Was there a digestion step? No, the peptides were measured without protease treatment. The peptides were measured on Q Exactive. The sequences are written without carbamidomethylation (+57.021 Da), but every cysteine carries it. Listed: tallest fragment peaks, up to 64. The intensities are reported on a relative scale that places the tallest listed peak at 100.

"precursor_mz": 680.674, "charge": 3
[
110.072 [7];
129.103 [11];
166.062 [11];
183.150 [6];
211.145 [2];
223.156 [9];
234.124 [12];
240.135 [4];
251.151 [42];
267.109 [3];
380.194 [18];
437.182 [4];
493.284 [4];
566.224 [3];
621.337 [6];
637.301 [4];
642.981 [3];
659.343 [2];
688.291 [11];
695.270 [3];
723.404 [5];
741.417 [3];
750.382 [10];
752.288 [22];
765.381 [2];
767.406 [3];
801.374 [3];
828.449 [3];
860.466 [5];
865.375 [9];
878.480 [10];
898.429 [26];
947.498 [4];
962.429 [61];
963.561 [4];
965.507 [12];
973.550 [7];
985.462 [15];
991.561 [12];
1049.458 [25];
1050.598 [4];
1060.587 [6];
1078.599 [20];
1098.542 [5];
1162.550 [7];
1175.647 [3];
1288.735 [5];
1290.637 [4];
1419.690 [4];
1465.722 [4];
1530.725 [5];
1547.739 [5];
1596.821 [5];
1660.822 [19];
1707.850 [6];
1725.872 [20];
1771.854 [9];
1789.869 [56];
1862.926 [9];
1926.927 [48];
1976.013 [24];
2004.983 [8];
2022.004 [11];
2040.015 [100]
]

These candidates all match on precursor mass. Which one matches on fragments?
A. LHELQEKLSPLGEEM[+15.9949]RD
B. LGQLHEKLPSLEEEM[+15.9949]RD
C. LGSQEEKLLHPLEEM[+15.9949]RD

Best fit: A

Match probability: 99%
Interpreted peaks:
imm(H) 110.072
internal PL-CO 183.150
internal PL 211.145
a2 223.156
b2 251.151
internal HE 267.109
b3 380.194
y3 437.182
b4 493.284
y4 566.224
b5 621.337
y16+++ 642.981
prec-CH4SO+++ 659.343
y6-CH4SO 688.291
y5 695.270
b6 750.382
y6 752.288
y7-CH4SO 801.374
b7-H2O 860.466
y7 865.375
b7 878.480
y8-CH4SO 898.429
y8 962.429
a8 963.561
b8-H2O 973.550
y9-CH4SO 985.462
b8 991.561
y9 1049.458
a9 1050.598
b9-H2O 1060.587
b9 1078.599
y10-CH4SO 1098.542
y10 1162.550
b10 1175.647
b11 1288.735
y11 1290.637
y12 1419.690
y13-NH3 1530.725
y13 1547.739
y14-CH4SO 1596.821
y14 1660.822
y15-CH4SO 1725.872
y15-H2O 1771.854
y15 1789.869
y16-CH4SO 1862.926
y16 1926.927
prec 2040.015